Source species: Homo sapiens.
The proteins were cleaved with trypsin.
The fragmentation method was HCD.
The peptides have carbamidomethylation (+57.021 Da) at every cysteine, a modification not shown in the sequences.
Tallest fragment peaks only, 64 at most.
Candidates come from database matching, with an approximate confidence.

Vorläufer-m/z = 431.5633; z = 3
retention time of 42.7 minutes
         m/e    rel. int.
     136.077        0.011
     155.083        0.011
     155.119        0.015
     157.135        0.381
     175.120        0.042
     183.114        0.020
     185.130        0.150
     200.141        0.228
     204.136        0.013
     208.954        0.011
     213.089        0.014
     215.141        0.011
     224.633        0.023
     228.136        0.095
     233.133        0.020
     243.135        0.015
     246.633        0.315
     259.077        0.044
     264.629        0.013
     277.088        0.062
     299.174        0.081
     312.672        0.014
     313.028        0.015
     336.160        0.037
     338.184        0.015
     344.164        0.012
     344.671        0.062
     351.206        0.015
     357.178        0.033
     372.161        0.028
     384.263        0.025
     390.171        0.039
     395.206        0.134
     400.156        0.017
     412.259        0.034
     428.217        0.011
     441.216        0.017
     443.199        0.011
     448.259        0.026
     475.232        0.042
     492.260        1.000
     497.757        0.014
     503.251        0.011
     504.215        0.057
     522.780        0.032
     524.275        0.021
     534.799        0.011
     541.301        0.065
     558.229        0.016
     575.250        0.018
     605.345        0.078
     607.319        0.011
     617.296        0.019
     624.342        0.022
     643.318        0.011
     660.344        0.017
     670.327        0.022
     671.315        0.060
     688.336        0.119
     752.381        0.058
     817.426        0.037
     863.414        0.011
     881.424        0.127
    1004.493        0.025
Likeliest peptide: ALNIEM[+15.9949]LPGYR
Estimated confidence: near certain, 99%
Could also be: nothing close
Precursor mass error: +6.7 ppm
Share of listed intensity explained: 87%
Cleavages seen: 9 of 10
Source protein: Procollagen galactosyltransferase 2 (COLGALT2, Q8IYK4)
Order taken from the database: A1-L2
Interpreted peaks:
136.08 → imm(Y)
155.08 → int(PG)
157.14 → a2
175.12 → y1
185.13 → b2
200.14 → int(LN-28)
215.14 → int(IE-28)
228.14 → int(LN)
243.14 → int(IE)
246.63 → y4^2+
259.08 → int(EM[+15.9949]-18)
277.09 → int(EM[+15.9949])
299.17 → b3
338.18 → y2
357.18 → int(NIE)
372.16 → int(IEM[+15.9949]-18)
384.26 → a4
390.17 → int(IEM[+15.9949])
395.21 → y3
412.26 → b4
441.22 → y7^2+
475.23 → y4-17
492.26 → y4
497.76 → y8^2+
504.22 → int(NIEM[+15.9949])
524.28 → b5-17
541.30 → b5
605.35 → y5
624.34 → b6-64
660.34 → a6
670.33 → b6-18
671.32 → b6-17
688.34 → b6
752.38 → y6
817.43 → y7-64
863.41 → y7-18
881.42 → y7